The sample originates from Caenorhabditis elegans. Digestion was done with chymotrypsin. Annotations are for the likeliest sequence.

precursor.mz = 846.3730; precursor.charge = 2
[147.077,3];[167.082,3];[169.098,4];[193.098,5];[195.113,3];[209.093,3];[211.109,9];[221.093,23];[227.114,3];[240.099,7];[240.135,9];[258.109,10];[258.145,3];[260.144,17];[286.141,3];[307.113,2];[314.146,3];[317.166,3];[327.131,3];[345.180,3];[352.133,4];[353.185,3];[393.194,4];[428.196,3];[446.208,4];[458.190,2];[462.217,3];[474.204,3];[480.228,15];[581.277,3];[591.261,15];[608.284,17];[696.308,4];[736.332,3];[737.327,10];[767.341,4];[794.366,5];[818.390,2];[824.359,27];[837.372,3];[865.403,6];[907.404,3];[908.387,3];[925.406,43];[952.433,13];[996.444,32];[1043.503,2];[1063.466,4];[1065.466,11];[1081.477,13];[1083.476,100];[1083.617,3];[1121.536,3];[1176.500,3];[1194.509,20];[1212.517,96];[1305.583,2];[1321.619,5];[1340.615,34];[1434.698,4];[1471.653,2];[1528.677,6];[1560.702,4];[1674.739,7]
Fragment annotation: [(393.194, "y3"), (608.284, "y5"), (737.327, "y6"), (824.359, "y7"), (925.406, "y8"), (996.444, "y9"), (1083.476, "y10"), (1340.615, "y12"), (1471.653, "y13"), (736.332, "y13^2+"), (1528.677, "y14"), (221.093, "b2"), (352.133, "b3"), (480.228, "b4"), (696.308, "b6"), (767.341, "b7"), (1212.517, "b11"), (907.404, "y8-H2O"), (908.387, "y8-NH3"), (1065.466, "y10-H2O"), (462.217, "b4-H2O"), (591.261, "b5-H2O"), (1194.509, "b11-H2O"), (193.098, "a2"), (837.372, "precursor-H2O^2+"), (240.099, "int EQ-H2O"), (240.135, "int KE-H2O"), (258.109, "int EQ"), (258.145, "int KE"), (260.144, "int MK"), (317.166, "int GMK"), (345.180, "int KES"), (446.208, "int GMKE")]
Peptide matches:
1. YGMKESATSEQSSRM (firm, 99%)
Formula: C67H110N20O27S2
Monoisotopic mass: 1690.7291 Da
Share of listed intensity explained: 80%
Organism: Caenorhabditis elegans
Peptide ends: one end was not made by the enzyme